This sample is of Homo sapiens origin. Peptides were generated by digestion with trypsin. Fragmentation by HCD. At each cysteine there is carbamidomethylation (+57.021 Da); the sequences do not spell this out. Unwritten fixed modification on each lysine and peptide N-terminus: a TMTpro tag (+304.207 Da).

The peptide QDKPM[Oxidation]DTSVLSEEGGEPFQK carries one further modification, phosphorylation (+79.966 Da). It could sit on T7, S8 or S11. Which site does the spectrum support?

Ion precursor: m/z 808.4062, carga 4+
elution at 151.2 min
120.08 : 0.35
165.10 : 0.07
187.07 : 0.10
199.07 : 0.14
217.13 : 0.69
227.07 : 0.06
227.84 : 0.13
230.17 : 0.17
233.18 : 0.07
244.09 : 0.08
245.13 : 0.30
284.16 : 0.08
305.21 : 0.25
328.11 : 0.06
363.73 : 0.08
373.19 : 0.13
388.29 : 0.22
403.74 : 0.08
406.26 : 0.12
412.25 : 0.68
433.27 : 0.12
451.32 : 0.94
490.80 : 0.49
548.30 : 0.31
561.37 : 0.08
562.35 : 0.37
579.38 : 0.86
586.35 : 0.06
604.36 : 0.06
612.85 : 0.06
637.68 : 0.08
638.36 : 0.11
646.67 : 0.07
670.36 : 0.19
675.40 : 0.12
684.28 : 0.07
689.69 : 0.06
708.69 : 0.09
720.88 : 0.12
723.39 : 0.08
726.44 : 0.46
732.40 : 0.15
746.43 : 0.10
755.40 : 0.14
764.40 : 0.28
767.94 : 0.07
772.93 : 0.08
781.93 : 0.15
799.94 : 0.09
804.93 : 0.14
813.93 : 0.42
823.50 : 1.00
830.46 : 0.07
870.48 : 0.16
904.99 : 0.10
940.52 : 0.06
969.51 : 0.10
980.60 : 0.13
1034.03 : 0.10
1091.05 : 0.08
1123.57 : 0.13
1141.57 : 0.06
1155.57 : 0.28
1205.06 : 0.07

Assigned site S11: QDKPM[Oxidation]DTSVLS[Phospho]EEGGEPFQK. Looking at b(8)^2+ at 764.40, b(9)^2+ at 813.93 and b(10)^2+ at 870.48, the match is with S11, not with S8. Compatible with b(8)^2+ at 764.40, b(9)^2+ at 813.93 and b(10)^2+ at 870.48: S11. Not compatible: T7.

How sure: highly likely, 85%
Close rivals: QDKPM[Oxidation]DTS[Phospho]VLSEEGGEPFQK [less likely, 10%]
Annotation (first sequence): 120.08 F immonium, 187.07 int. EG, 217.13 int. PF-CO, 244.09 int. EGG, 245.13 int. PF, 305.21 intact tag, 363.73 y(3)^2+, 373.19 int. PFQ, 403.74 y(4)-NH3^2+, 412.25 y(4)^2+, 433.27 b(1), 451.32 y(1), 490.80 b(3)^2+, 548.30 b(2), 561.37 y(2)-H2O, 562.35 y(2)-NH3, 579.38 y(2), 612.85 b(5)^2+, 670.36 b(6)^2+, 720.88 b(7)^2+, 726.44 y(3), 755.40 b(8)-H2O^2+, 764.40 b(8)^2+, 804.93 b(9)-H2O^2+, 813.93 b(9)^2+, 823.50 y(4), 870.48 b(10)^2+, 904.99 b(11)-H3PO4^2+, 969.51 b(12)-H3PO4^2+, 980.60 b(3), 1034.03 b(13)-H3PO4^2+, 1091.05 b(15)-H3PO4^2+, 1155.57 b(16)-H3PO4^2+